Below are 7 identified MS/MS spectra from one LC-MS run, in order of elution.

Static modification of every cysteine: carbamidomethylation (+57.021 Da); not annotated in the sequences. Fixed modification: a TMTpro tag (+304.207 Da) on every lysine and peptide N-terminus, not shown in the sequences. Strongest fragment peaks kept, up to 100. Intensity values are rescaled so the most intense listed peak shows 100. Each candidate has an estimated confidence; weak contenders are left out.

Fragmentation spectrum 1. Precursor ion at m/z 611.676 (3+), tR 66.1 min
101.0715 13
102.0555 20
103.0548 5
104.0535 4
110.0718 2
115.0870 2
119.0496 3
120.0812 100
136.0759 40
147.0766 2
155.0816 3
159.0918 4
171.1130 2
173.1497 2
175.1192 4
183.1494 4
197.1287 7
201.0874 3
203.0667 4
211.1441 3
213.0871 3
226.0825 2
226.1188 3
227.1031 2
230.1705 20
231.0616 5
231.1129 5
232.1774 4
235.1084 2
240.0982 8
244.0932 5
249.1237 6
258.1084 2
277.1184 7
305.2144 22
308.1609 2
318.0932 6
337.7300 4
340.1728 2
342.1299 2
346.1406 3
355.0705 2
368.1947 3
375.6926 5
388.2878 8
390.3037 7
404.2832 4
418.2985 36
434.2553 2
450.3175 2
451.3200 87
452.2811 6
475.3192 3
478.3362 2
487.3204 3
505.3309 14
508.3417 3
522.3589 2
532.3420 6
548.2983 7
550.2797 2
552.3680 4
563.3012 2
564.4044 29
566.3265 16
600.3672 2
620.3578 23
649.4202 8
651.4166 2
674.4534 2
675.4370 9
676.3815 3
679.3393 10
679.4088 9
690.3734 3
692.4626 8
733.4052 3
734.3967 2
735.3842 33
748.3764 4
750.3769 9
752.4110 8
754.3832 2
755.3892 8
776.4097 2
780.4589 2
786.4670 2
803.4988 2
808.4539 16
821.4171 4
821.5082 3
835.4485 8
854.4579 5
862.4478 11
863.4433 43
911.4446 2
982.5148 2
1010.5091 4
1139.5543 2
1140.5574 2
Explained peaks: 451.3200 y1 +K; 564.4044 y2 +L; 692.4626 y3 +Q; 821.5082 y4 +E; 418.2985 b1 +L; 505.3309 b2 +S; 620.3578 b3 +D; 735.3842 b4 +D; 863.4433 b5 +Q; 1010.5091 b6 +F; 1139.5543 b7 +E; 674.4534 y3-18; 675.4370 y3-17; 803.4988 y4-18; 487.3204 b2-18; 390.3037 a1; 835.4485 a5; 982.5148 a6; 203.0667 SD internal; 231.0616 DD internal; 240.0982 EQ-18 internal; 244.0932 DQ internal; 249.1237 FE-28 internal; 258.1084 EQ internal; 277.1184 FE internal; 318.0932 SDD internal; 101.0715 imm Q; 102.0555 imm E; 120.0812 imm F; 305.2144 whole tag; 1140.5574 b7 isotope
Candidate peptides:
  LSDDQFEQLK picked at isotope +2 (99%)
PTMs: only the fixed ones
Explained intensity: 60%
Stretches of unproven order: none

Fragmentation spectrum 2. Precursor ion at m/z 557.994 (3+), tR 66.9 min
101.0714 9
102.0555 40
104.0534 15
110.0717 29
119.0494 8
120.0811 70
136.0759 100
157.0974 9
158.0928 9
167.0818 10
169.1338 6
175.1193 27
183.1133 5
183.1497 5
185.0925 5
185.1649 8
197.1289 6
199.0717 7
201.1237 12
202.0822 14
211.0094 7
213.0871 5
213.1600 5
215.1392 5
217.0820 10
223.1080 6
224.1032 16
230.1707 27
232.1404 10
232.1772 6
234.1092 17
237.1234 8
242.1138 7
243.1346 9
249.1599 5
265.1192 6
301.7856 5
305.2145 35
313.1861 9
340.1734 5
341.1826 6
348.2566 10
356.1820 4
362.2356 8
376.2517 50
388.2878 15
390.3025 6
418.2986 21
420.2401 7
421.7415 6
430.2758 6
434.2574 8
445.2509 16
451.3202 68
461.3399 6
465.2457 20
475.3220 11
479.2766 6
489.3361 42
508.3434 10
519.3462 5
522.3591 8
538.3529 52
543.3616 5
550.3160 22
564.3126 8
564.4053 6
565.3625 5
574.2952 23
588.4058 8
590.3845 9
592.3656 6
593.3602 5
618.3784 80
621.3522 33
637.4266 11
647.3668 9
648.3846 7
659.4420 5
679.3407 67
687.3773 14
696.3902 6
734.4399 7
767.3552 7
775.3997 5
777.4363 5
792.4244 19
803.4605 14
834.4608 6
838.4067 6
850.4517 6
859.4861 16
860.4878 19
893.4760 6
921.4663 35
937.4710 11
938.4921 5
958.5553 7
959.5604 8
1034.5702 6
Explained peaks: 451.3202 y1 +K; 538.3529 y2 +S; 637.4266 y3 +V; 465.2457 b1 +C; 564.3126 b2 +V; 679.3407 b3 +D; 792.4244 b4 +I; 921.4663 b5 +E; 893.4760 a5; 102.0555 imm E; 305.2145 whole tag
Candidate peptides:
  CVDIELVSK picked at isotope +1 (99%)
PTMs: only the fixed ones
Explained intensity: 24%
Stretches of unproven order: none

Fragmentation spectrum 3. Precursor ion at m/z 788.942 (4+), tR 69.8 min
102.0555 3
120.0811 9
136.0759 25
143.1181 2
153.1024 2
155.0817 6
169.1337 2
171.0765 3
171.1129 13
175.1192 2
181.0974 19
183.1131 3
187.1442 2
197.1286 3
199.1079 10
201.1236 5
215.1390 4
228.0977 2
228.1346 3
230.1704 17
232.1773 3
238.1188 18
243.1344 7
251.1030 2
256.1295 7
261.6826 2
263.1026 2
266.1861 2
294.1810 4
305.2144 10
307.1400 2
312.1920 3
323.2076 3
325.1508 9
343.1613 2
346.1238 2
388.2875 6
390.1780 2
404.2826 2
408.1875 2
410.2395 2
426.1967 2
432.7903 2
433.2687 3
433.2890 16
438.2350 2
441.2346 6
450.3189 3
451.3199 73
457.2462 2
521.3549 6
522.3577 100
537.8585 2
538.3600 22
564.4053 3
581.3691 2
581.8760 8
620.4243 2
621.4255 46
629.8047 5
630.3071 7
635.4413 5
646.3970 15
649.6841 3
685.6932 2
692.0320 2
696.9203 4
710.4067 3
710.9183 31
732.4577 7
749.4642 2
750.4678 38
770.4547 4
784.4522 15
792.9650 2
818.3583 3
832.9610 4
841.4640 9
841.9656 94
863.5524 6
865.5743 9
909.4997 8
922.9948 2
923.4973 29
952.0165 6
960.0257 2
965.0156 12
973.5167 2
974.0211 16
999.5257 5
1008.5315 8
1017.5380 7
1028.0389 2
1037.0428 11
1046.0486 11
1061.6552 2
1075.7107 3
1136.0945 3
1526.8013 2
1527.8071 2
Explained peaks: 451.3199 y1 +K; 522.3577 y2 +A; 261.6826 y2^2; 621.4255 y3 +V; 750.4678 y4 +E; 863.5524 y5 +I; 1061.6552 y7 +PT; 433.2687 b1 +Q; 865.5743 b2 +K; 433.2890 b2^2; 1075.7107 b4 +PI; 538.3600 b4^2; 581.8760 b5^2 +S; 646.3970 b6^2 +E; 710.9183 b7^2 +E; 784.4522 b8^2 +F; 841.9656 b9^2 +D; 923.4973 b10^2 +Y; 974.0211 b11^2 +T; 1017.5380 b12^2 +S; 1046.0486 b13^2 +G; 732.4577 y4-18; 832.9610 b9-18^2; 965.0156 b11-18^2; 1008.5315 b12-18^2; 1037.0428 b13-18^2; 1136.0945 b15-18^2; 143.1181 VA-28 internal; 155.0817 GP internal; 171.1129 VA internal; 181.0974 PT-18 internal; 183.1131 IS-18 internal; 187.1442 TI-28 internal; 197.1286 TI-18 internal; 199.1079 PT internal; 201.1236 IS internal; 215.1390 TI internal; 238.1188 GPT-18 internal; 243.1344 IE internal; 256.1295 GPT internal; 263.1026 FD internal; 294.1810 PTI-18 internal; 312.1920 PTI internal; 343.1613 TSGP internal; 346.1238 SEE internal; 441.2346 PTIE internal; 102.0555 imm E; 120.0811 imm F; 136.0759 imm Y; 305.2144 whole tag
Candidate peptides:
  QKPISEEFDYTSGPTIEVAK picked at isotope +1 (99%)
PTMs: only the fixed ones
Explained intensity: 81%
Stretches of unproven order: P3-I4, P14-T15

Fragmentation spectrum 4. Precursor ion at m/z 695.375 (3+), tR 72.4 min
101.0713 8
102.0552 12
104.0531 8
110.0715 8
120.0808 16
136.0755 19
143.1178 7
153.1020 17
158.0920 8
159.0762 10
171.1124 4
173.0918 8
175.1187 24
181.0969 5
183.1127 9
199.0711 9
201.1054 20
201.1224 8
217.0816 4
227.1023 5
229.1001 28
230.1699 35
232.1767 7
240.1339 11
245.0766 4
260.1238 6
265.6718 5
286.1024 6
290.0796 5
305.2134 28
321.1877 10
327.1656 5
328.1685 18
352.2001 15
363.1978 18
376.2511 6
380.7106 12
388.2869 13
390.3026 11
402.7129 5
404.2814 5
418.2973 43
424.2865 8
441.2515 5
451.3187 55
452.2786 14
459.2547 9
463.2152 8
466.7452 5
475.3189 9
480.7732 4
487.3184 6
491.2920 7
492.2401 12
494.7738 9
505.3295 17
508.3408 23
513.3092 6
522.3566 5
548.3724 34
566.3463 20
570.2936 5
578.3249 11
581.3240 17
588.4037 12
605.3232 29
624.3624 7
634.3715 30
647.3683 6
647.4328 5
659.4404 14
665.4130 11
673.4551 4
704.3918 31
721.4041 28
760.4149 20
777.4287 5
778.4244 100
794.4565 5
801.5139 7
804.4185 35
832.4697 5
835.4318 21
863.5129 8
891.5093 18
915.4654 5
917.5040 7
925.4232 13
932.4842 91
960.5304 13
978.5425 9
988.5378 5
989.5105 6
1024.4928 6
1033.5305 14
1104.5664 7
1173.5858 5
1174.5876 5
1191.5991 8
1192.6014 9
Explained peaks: 175.1187 y1 +R; 363.1978 y3 +ST; 492.2401 y4 +E; 605.3232 y5 +L; 704.3918 y6 +V; 835.4318 y7 +M; 932.4842 y8 +P; 466.7452 y8^2; 1033.5305 y9 +T; 1104.5664 y10 +A; 1191.5991 y11 +S; 418.2973 b1 +I; 505.3295 b2 +S; 634.3715 b3 +E; 721.4041 b4 +S; 778.4244 b5 +G; 891.5093 b6 +L; 978.5425 b7 +S; 158.0920 y1-17; 915.4654 y8-17; 1173.5858 y11-18; 487.3184 b2-18; 760.4149 b5-18; 960.5304 b7-18; 390.3026 a1; 863.5129 a6; 143.1178 GL-28 internal; 159.0762 SA internal; 171.1124 GL internal; 173.0918 AT internal; 183.1127 LS-18 internal; 199.0711 SE-18 internal; 201.1054 PM-28 internal; 201.1224 LS internal; 217.0816 SE internal; 229.1001 PM internal; 260.1238 SAT internal; 328.1685 PMV internal; 441.2515 PMVL internal; 570.2936 PMVLE internal; 102.0552 imm E; 104.0531 imm M; 305.2134 whole tag; 1174.5876 y11-18 isotope; 1192.6014 y11 isotope
Candidate peptides:
  ISESGLSATPMVLESTR picked at isotope +2 (99%)
PTMs: only the fixed ones
Explained intensity: 56%
Stretches of unproven order: S15-T16

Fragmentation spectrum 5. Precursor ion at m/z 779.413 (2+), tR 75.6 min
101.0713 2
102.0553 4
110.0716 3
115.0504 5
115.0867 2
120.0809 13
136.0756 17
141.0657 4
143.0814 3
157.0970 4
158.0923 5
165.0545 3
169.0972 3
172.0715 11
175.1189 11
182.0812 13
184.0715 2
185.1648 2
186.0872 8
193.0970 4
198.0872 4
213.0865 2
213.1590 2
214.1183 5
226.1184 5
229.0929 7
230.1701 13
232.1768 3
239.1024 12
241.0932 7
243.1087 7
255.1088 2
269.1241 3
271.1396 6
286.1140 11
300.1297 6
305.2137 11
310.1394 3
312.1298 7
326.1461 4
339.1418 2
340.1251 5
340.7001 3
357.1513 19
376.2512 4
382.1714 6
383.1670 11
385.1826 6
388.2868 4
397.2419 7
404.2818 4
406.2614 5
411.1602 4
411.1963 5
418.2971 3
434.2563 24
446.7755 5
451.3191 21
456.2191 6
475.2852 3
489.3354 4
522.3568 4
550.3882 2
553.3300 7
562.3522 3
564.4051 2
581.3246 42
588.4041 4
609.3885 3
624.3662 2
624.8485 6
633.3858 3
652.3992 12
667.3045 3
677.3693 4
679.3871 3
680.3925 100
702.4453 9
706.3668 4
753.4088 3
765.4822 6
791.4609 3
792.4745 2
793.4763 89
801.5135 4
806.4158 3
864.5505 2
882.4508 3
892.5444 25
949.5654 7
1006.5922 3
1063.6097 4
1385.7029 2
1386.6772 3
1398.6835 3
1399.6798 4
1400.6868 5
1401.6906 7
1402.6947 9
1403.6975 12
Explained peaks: 182.0812 y1 +Y; 239.1024 y2 +G; 310.1394 y3 +A; 434.2563 b1 +E; 581.3246 b2 +F; 680.3925 b3 +V; 793.4763 b4 +I; 892.5444 b5 +V; 949.5654 b6 +G; 1006.5922 b7 +G; 1063.6097 b8 +G; 406.2614 a1; 553.3300 a2; 652.3992 a3; 765.4822 a4; 864.5505 a5; 115.0504 GG internal; 115.0867 AA-28 internal; 143.0814 AA internal; 157.0970 VG internal; 158.0923 NA-28 internal; 172.0715 GN internal; 185.1648 VI-28 internal; 186.0872 NA internal; 213.1590 VI internal; 214.1183 VGG internal; 229.0929 GGN internal; 243.1087 GNA internal; 271.1396 VGGG internal; 286.1140 GGGN internal; 300.1297 GGNA internal; 102.0553 imm E; 120.0809 imm F; 136.0756 imm Y; 305.2137 whole tag
Candidate peptides:
  EFVIVGGGNAAGY (99%)
PTMs: only the fixed ones
Explained intensity: 60%
Cleavage: one end was not made by the enzyme
Stretches of unproven order: N9-A10

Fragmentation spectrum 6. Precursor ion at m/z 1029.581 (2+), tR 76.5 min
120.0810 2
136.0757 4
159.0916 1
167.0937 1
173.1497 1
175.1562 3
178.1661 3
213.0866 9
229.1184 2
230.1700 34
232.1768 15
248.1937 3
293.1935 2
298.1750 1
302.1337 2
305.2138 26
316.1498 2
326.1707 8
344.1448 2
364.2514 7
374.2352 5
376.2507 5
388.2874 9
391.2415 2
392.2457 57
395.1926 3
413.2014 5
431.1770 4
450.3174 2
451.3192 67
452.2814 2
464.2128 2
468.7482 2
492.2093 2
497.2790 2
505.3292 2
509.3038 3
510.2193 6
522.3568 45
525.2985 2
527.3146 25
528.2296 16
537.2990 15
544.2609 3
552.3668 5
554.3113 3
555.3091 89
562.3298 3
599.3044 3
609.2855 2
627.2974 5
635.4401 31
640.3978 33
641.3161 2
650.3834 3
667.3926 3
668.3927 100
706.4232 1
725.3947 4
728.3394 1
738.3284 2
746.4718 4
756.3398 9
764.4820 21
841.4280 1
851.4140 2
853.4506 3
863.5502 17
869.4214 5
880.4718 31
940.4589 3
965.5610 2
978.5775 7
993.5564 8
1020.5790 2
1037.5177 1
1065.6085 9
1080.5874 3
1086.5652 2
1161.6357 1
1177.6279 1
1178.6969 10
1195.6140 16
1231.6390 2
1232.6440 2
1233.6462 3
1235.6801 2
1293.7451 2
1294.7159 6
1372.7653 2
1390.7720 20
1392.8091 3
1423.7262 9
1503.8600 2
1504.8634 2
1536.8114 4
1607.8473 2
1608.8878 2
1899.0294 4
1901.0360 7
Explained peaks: 451.3192 y1 +K; 522.3568 y2 +A; 635.4401 y3 +L; 764.4820 y4 +E; 863.5502 y5 +V; 978.5775 y6 +D; 1065.6085 y7 +S; 1178.6969 y8 +L; 1390.7720 y10 +PD; 1503.8600 y11 +L; 392.2457 b1 +S; 555.3091 b2 +Y; 668.3927 b3 +L; 880.4718 b5 +PD; 993.5564 b6 +L; 1080.5874 b7 +S; 1195.6140 b8 +D; 1423.7262 b10 +VE; 1536.8114 b11 +L; 1607.8473 b12 +A; 505.3292 y2-17; 746.4718 y4-18; 1372.7653 y10-18; 537.2990 b2-18; 650.3834 b3-18; 364.2514 a1; 527.3146 a2; 640.3978 a3; 965.5610 a6; 1020.5790 precursor-18^2; 213.0866 PD internal; 229.1184 DL internal; 302.1337 SDV internal; 316.1498 DLS internal; 326.1707 LPD internal; 344.1448 DVE internal; 413.2014 PDLS internal; 431.1770 DLSD internal; 528.2296 PDLSD internal; 627.2974 PDLSDV internal; 136.0757 imm Y; 305.2138 whole tag; 1504.8634 y11 isotope
Candidate peptides:
  SYLPDLSDVELAK (99%)
PTMs: only the fixed ones
Explained intensity: 78%
Cleavage: one end was not made by the enzyme
Stretches of unproven order: P4-D5

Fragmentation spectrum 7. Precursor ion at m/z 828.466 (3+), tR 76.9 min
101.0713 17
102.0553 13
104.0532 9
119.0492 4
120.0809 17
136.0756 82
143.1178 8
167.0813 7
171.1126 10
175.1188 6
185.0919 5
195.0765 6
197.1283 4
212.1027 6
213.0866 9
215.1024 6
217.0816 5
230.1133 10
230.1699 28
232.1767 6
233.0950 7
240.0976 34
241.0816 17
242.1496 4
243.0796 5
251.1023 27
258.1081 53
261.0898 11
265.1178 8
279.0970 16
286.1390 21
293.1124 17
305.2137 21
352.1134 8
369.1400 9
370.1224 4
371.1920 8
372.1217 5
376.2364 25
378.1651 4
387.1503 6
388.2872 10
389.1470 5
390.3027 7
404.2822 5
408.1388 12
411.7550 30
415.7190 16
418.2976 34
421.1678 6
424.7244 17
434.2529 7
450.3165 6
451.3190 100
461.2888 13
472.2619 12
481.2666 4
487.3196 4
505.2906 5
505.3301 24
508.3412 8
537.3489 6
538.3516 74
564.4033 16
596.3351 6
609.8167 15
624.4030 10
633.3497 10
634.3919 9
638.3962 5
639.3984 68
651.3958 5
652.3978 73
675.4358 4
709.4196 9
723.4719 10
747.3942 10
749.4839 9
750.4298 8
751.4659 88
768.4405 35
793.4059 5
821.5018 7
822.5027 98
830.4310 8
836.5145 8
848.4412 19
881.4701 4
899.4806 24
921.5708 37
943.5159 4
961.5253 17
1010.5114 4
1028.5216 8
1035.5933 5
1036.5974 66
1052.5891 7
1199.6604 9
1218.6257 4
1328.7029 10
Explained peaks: 451.3190 y1 +K; 564.4033 y2 +L; 749.4839 y4 +GQ; 836.5145 y5 +S; 1052.5891 y7 +SE; 434.2529 b1 +E; 505.2906 b2 +A; 633.3497 b3 +Q; 747.3942 b4 +N; 848.4412 b5 +T; 961.5253 b6 +I; 1218.6257 b8 +QE; 675.4358 y3-17; 830.4310 b5-18; 943.5159 b6-18; 101.0713 imm Q; 102.0553 imm E; 305.2137 whole tag
Candidate peptides:
  EAQNTIQELVSESGQLK picked at isotope +1 (90%)
PTMs: only the fixed ones
Explained intensity: 16%
Stretches of unproven order: Q7-E8, L9-V10, S11-E12, G14-Q15

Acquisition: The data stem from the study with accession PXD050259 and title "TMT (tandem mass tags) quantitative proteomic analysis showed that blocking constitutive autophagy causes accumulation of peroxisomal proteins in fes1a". The specimen is from Arabidopsis thaliana. Recorded for this sample: material: seedlings; medium: MS solid medium. Proteolytic enzyme: trypsin. Acquisition: HCD on Q Exactive HF.